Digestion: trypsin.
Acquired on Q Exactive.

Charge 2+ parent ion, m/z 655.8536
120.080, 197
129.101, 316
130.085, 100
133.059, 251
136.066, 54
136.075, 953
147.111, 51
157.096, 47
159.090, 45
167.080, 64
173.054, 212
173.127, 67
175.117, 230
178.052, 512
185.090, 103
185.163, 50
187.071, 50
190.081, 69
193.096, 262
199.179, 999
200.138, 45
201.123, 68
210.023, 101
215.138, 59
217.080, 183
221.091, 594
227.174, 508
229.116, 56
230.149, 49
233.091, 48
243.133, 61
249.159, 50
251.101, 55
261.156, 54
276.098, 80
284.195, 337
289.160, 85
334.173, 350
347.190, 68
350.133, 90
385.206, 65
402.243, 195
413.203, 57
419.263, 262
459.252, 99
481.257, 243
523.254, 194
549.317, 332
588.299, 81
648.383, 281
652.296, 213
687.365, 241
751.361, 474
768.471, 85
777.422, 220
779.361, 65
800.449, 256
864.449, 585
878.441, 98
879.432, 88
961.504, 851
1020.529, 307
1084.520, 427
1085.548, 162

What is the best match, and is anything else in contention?
ILGYIVEM(ox)QTK
Match confidence: 0.99

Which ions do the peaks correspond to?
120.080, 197 unknown
129.101, 316 y1-H2O
130.085, 100 y1-NH3
133.059, 251 unknown
136.066, 54 unknown
136.075, 953 imm. Y
147.111, 51 y1
157.096, 47 unknown
159.090, 45 unknown
167.080, 64 unknown
173.054, 212 unknown
173.127, 67 unknown
175.117, 230 unknown
178.052, 512 unknown
185.090, 103 unknown
185.163, 50 unknown
187.071, 50 unknown
190.081, 69 unknown
193.096, 262 unknown
199.179, 999 a2
200.138, 45 unknown
201.123, 68 unknown
210.023, 101 unknown
215.138, 59 unknown
217.080, 183 unknown
221.091, 594 unknown
227.174, 508 b2
229.116, 56 unknown
230.149, 49 y2-H2O
233.091, 48 unknown
243.133, 61 unknown
249.159, 50 unknown
251.101, 55 unknown
261.156, 54 unknown
276.098, 80 unknown
284.195, 337 b3
289.160, 85 unknown
334.173, 350 int(LGY)
347.190, 68 unknown
350.133, 90 unknown
385.206, 65 unknown
402.243, 195 unknown
413.203, 57 unknown
419.263, 262 unknown
459.252, 99 y4-CH4SO
481.257, 243 unknown
523.254, 194 y4
549.317, 332 unknown
588.299, 81 y5-CH4SO
648.383, 281 unknown
652.296, 213 y5
687.365, 241 y6-CH4SO
751.361, 474 y6
768.471, 85 unknown
777.422, 220 unknown
779.361, 65 unknown
800.449, 256 y7-CH4SO
864.449, 585 y7
878.441, 98 unknown
879.432, 88 unknown
961.504, 851 unknown
1020.529, 307 y9-CH4SO
1084.520, 427 y9
1085.548, 162 unknown

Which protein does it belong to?
Titin (TTN, Q8WZ42, Homo sapiens), residues 23007 to 23017.

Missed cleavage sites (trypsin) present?
None were missed.

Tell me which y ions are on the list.
y1, y4, y5, y6, y7 and y9.